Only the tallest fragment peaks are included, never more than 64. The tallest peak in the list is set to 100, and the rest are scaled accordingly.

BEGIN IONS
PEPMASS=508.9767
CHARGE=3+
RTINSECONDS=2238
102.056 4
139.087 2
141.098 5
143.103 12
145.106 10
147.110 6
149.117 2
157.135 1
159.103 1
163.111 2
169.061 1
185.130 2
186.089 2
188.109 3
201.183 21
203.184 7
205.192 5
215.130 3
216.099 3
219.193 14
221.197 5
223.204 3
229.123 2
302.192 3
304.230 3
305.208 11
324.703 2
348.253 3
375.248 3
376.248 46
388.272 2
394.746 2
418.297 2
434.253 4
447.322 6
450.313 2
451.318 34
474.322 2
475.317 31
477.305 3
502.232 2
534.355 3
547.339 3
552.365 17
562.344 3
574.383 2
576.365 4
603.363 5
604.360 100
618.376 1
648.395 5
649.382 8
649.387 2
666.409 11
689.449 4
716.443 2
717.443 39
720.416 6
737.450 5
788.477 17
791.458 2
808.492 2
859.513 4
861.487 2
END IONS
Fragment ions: y1 at 451.32, y2 at 552.37, y3 at 666.41, y4 at 737.45, b1 at 376.25, b2 at 475.32, b3 at 604.36, b4 at 717.44, b5 at 788.48, b6 at 859.51, y2-H2O at 534.36, y3-H2O at 648.40, y3-NH3 at 649.38, y3-H2O 2+ at 324.70, y4-NH3 at 720.42, y5-NH3 at 791.46, a1 at 348.25, a2 at 447.32, a3 at 576.37, a4 at 689.45, int. LA-CO at 157.14, int. LA at 185.13, int. NT at 216.10, imm E at 102.06
Putative peptide: (itraq8)-AVELAANTK(itraq8), probability 99%
Precursor error: -3.3 ppm
Share of listed intensity explained: 68%
Organism: Homo sapiens
Stretches of unproven order: none

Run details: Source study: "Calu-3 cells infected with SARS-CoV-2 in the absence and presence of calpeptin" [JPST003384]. The specimen is from Homo sapiens. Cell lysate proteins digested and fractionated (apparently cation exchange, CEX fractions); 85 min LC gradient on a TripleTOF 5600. Recorded for this sample: strain: Calu-3; material: cells. Proteolysis: trypsin. The mass spectrometer used for acquisition was TripleTOF 5600.